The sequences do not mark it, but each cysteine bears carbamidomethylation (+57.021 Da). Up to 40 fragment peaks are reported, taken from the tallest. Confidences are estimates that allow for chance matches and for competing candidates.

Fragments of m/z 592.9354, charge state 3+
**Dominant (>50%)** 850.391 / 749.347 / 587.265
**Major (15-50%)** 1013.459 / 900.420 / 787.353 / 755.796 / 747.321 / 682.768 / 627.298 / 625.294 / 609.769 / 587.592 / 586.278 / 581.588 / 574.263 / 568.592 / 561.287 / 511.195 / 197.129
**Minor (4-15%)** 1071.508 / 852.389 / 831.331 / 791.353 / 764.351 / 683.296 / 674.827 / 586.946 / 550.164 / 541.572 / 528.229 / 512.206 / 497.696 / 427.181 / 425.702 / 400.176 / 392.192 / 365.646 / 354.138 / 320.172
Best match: GQT[Dehydrated]CVVHYTGMLEDGK
Reliability: 0.85
Mods: dehydration on T3 | Molecular formula: C75H117N21O25S2 | Theoretical neutral mass: 1775.7971 Da | Share of listed intensity explained: 54% | Cleavages seen: 8 of 15 | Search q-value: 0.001 | Taxon: Homo sapiens | Order not fixed by the main ion series: G1-C4, G10-M11, L12-D14, G15-K16
Ions assigned: {"y8++": 425.702, "b5-NH3+": 511.195, "b5+": 528.229, "y5+": 561.287, "precursor-H2O+++": 586.946, "precursor-NH3+++": 587.265, "y11++": 625.294, "b6+": 627.298, "y12++": 674.827, "b7-NH3+": 747.321, "y7+": 749.347, "b7+": 764.351, "b14++": 787.353, "y8+": 850.391, "y9+": 1013.459}

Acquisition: Material from Homo sapiens was analysed. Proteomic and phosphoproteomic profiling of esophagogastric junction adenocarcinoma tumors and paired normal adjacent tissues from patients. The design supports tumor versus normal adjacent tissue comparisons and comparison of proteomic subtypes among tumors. Sample conditions: material: esophagogastric junction tissue. Digest: trypsin. Source instrument: autoflex.